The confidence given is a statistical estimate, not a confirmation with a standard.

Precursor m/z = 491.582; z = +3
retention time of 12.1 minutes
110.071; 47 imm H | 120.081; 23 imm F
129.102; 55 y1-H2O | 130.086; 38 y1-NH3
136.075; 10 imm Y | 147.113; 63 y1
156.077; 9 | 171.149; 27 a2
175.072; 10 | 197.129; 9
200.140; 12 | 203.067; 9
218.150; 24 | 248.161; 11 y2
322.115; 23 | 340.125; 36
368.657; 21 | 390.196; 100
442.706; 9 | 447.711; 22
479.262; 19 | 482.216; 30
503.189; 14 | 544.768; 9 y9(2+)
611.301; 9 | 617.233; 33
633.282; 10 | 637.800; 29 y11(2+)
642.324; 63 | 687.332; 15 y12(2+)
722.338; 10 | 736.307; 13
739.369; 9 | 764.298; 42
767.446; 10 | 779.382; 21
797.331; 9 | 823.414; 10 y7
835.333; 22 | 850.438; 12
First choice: VVGEHQGAHYFTK 0.99
Mods: none
Theoretical neutral mass: 1471.7208 Da
Cleavages seen: 6 of 12
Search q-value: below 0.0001
From protein: tRNA-specific 2-thiouridylase MnmA (mnmA, F0RGM8)
Location: 263-275
Protein's organism: Cellulophaga lytica
Residues the ladder does not order: G3-E4, H5-Q6, G7-F11
Another precursor seems to contribute: SDHYNFAK, 2+, precursor 491.22. Ions: 203.07: b2, 218.15: y2, 340.13: b3, 479.26: y4, 503.19: b4, 617.23: b5, 642.32: y5, 764.30: b6, 779.38: y6, 835.33: b7

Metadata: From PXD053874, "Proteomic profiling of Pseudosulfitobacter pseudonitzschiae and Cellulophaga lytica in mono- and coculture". Species listed for the study: Cellulophaga lytica and Pseudosulfitobacter pseudonitzschiae. Experimental condition: material: cells from agar colonies; medium: RMAR agar (1.2% agar). Cleaved with trypsin. These are HCD spectra acquired on Orbitrap Exploris 480.